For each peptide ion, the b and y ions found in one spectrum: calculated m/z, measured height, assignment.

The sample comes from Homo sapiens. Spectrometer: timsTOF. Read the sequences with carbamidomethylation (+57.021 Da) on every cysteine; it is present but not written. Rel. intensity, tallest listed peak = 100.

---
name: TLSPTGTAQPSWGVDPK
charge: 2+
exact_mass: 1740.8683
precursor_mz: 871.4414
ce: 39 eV
mz: [359.193, 458.261, 515.282, 557.293, 658.341, 857.436, 885.446, 1084.542, 1498.717]
intensity: [61, 45, 33, 45, 20, 67, 77, 36, 100]
annotation: ["y3", "y4", "y5", "b6", "b7", "b9", "y8", "y10", "b15"]

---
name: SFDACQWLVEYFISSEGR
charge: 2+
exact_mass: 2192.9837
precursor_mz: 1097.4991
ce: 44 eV
mz: [350.135, 421.172, 448.215, 535.247, 581.202, 648.331, 709.261, 795.400, 895.340, 958.463, 1008.424, 1087.505, 1107.493, 1299.658, 1399.599]
intensity: [85, 51, 44, 56, 87, 94, 24, 50, 52, 32, 47, 100, 58, 43, 22]
annotation: ["b3", "b4", "y4", "y5", "b5", "y6", "b6", "y7", "b7", "y8", "b8", "y9", "b9", "y11", "b11"]

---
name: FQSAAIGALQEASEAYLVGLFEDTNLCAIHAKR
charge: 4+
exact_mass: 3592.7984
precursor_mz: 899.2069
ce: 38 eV
mz: [276.134, 434.203, 505.241, 511.310, 618.325, 675.346, 714.357, 746.383, 787.891, 855.462, 859.467, 872.944, 922.478, 979.020, 987.526, 1060.552, 1096.070, 1116.568, 1187.605, 1204.107, 1274.638, 1304.147, 1368.177, 1637.781]
intensity: [26, 34, 29, 21, 64, 36, 34, 22, 100, 37, 44, 56, 54, 47, 38, 31, 23, 33, 23, 40, 32, 23, 52, 64]
annotation: ["b2", "b4", "b5", "y4", "b6", "b7", "y12(2+)", "b8", "y13(2+)", "y7", "b9", "y15(2+)", "y16(2+)", "y17(2+)", "b10", "y18(2+)", "y19(2+)", "b11", "b12", "y21(2+)", "b13", "y23(2+)", "y24(2+)", "b16"]

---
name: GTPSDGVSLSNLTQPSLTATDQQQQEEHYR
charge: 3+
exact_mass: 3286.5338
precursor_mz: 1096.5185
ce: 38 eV
mz: [343.161, 458.188, 614.278, 733.326, 766.840, 814.394, 861.385, 901.426, 965.948, 1080.501, 1229.601, 1237.581, 1337.639, 1357.659]
intensity: [61, 45, 100, 74, 73, 52, 28, 39, 61, 38, 72, 77, 68, 51]
annotation: ["b4", "b5", "b7", "y5", "y12(2+)", "b9", "y6", "b10", "y16(2+)", "y18(2+)", "b13", "y21(2+)", "y23(2+)", "b14"]